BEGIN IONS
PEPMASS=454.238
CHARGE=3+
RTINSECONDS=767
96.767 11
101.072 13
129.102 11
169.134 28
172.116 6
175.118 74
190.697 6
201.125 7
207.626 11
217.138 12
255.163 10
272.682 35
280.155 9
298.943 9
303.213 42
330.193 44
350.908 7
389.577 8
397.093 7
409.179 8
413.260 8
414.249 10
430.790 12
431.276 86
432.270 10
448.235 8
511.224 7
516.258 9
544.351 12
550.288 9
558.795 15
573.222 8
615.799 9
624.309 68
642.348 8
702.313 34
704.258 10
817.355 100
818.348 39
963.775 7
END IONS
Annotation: 101.072 is Q immonium; 175.118 is y1; 207.626 is y3-NH3 2+; 217.138 is a2; 272.682 is y4 2+; 303.213 is y2; 330.193 is y5 2+; 409.179 is b7 2+; 413.260 is y3-H2O; 414.249 is y3-NH3; 431.276 is y3; 448.235 is precursor-H2O 3+; 516.258 is b4; 544.351 is y4; 550.288 is y9-NH3 2+; 558.795 is y9 2+; 615.799 is y10-NH3 2+; 624.309 is y10 2+; 642.348 is y5-NH3; 702.313 is b6; 817.355 is b7
Proposed sequence: LMRDADDLQKR
Estimated confidence: 99%
Other possibilities: none
Modified residues: none; Formula: C55H97N19O19S; Monoisotopic mass: 1359.6929 Da; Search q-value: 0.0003; Observed mass: 1359.692 Da

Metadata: Taxon: Rattus norvegicus. Sample details: treatment: vehicle (DMSO); dose: 0 µM (1% DMSO); time: 24 h. The peptides come from proteins digested with trypsin. These spectra were measured on Q Exactive.